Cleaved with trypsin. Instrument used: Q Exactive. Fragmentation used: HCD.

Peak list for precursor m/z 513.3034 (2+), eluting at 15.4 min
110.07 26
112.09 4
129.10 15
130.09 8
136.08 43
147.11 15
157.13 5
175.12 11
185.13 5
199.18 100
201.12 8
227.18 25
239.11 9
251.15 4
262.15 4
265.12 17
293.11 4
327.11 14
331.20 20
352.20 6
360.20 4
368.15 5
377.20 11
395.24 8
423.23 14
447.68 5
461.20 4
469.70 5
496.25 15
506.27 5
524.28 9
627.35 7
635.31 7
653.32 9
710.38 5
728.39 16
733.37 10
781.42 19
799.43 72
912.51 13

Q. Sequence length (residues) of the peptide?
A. 9 residues.

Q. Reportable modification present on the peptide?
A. No, nothing to report.

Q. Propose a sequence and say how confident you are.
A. IIATLHTEK
P(correct): 0.99
Other candidates: nothing close

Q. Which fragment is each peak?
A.
H immonium: 110.07
y1-H2O: 129.10
y1-NH3: 130.09
y1: 147.11
int IA-CO: 157.13
int IA: 185.13
a2: 199.18
b2: 227.18
int HT: 239.11
int LH: 251.15
int TLH: 352.20
int HTE: 368.15
y3: 377.20
int ATLH: 423.23
y4-H2O: 496.25
y5: 627.35
y6-H2O: 710.38
y6: 728.39
y7-H2O: 781.42
y7: 799.43
y8: 912.51

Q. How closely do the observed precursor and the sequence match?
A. Calc. m/z 513.3031, error +0.5 ppm.